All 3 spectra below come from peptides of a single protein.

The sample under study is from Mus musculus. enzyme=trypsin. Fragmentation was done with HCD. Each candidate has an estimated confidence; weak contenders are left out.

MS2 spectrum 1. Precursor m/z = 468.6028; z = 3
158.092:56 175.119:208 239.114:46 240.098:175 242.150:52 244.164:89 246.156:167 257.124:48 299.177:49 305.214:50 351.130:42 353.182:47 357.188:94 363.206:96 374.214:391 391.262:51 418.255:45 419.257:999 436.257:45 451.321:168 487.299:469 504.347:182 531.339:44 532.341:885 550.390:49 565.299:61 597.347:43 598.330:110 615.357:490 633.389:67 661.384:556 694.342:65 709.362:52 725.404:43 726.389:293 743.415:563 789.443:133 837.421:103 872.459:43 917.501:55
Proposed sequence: [+304.2071]-NLEQQIQAR
Estimated confidence: near certain, 99%
Peaks accounted for: 158.092: y1-NH3, 175.119: y1, 242.150: int(QI), 246.156: y2, 257.124: int(QQ), 305.214: whole tag, 357.188: y3-NH3, 374.214: y3, 391.262: a1, 419.257: b1, 487.299: y4, 504.347: a2, 532.341: b2, 598.330: y5-NH3, 615.357: y5, 633.389: a3, 661.384: b3, 726.389: y6-NH3, 743.415: y6, 789.443: b4, 872.459: y7, 917.501: b5

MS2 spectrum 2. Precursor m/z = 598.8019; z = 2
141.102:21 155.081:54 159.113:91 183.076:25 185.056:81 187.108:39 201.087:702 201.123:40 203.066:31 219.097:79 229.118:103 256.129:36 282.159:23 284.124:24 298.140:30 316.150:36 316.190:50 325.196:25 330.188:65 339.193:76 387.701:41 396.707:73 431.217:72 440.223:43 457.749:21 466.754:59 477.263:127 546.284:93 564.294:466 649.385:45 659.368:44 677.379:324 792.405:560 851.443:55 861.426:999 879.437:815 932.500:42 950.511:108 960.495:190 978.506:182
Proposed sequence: [+304.2071]-GDSLDSVEA
Estimated confidence: near certain, 99%
Peaks accounted for: 159.113: int(SV-CO), 185.056: int(DS-H2O), 187.108: int(SV), 201.087: y2-H2O, 201.123: int(SL), 203.066: int(DS), 219.097: y2, 229.118: int(LD), 298.140: int(DSL-H2O), 316.150: int(DSL), 477.263: b2, 546.284: b3-H2O, 564.294: b3, 649.385: a4, 659.368: b4-H2O, 677.379: b4, 792.405: b5, 851.443: a6, 861.426: b6-H2O, 879.437: b6, 950.511: a7, 960.495: b7-H2O, 978.506: b7

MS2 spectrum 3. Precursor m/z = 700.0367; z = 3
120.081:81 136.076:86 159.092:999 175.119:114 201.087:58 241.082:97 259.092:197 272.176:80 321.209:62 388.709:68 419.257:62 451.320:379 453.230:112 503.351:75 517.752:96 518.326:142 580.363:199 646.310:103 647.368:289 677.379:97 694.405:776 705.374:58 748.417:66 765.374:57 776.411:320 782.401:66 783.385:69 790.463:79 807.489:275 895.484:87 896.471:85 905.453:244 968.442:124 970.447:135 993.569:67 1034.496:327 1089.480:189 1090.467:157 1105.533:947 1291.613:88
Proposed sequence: [+304.2071]-NVEEEEAWINEK[+304.2071]
Estimated confidence: near certain, 99%
Peaks accounted for: 159.092: immonium W, 201.087: int(EA), 241.082: int(EE-H2O), 259.092: int(EE), 419.257: b1, 451.320: y1, 518.326: b2, 580.363: y2, 647.368: b3, 677.379: y3-NH3, 694.405: y3, 748.417: a4, 776.411: b4, 790.463: y4-NH3, 807.489: y4, 905.453: b5, 993.569: y5, 1034.496: b6, 1105.533: b7, 1291.613: b8

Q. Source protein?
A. Spectrin alpha chain, non-erythrocytic 1 (Sptan1, P16546).